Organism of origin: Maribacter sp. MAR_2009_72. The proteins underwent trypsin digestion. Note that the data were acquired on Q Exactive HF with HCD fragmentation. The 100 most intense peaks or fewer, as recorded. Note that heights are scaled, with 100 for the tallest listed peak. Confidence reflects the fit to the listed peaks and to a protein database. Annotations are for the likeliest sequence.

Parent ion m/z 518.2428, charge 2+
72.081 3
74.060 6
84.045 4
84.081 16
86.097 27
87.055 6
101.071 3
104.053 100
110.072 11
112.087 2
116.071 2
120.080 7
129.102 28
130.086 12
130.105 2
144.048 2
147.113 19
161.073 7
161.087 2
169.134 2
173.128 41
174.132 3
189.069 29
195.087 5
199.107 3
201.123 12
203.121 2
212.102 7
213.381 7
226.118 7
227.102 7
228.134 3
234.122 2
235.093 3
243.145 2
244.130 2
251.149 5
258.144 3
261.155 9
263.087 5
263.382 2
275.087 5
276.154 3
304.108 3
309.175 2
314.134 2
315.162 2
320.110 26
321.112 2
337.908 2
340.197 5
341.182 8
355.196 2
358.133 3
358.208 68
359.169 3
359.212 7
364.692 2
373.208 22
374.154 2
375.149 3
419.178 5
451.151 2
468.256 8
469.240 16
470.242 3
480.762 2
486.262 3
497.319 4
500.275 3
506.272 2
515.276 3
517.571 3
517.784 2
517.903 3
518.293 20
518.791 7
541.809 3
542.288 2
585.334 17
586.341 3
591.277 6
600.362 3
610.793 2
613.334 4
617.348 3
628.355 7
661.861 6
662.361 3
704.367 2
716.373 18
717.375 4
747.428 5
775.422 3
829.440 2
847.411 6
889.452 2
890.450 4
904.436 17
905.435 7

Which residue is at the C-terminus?
K (lysine).

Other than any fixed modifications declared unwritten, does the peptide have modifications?
No.

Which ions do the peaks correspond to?
y1 +K (147.113), y2 +N (261.155), y3 +P (358.208), y4 +Q (486.262), y5 +V (585.334), y6 +M (716.373), y7 +M (847.411), y8 +G (904.436), b2 +MG (189.069), b3 +M (320.110), b4 +M (451.151), y1-H2O (129.102), y1-NH3 (130.086), y2-H2O (243.145), y2-NH3 (244.130), y3-H2O (340.197), y3-NH3 (341.182), y4-H2O (468.256), y4-NH3 (469.240), a2 (161.073), internal PN (212.102), internal QP (226.118), internal VQ (228.134), internal MM-CO (235.093), internal MM (263.087), internal GMMV (419.178), immonium V (72.081), immonium Q-NH3 (84.045), immonium K-NH3 (84.081), immonium N (87.055), immonium Q (101.071), immonium M (104.053), y1-H2O M+1 (130.105), b3 M+1 (321.112), y3 M+1 (359.212), y4-NH3 M+1 (470.242), y5 M+1 (586.341), y6 M+1 (717.375), y8 M+1 (905.435)

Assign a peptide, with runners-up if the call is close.
MGMMVQPNK, probability 99%

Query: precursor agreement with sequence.
The theoretical value, m/z 518.2428, yields a relative error of -0.1 ppm.

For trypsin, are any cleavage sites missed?
No site was missed.

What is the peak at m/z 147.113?
That peak, m/z 147.113, is y1: the last residue (K), charge 1+.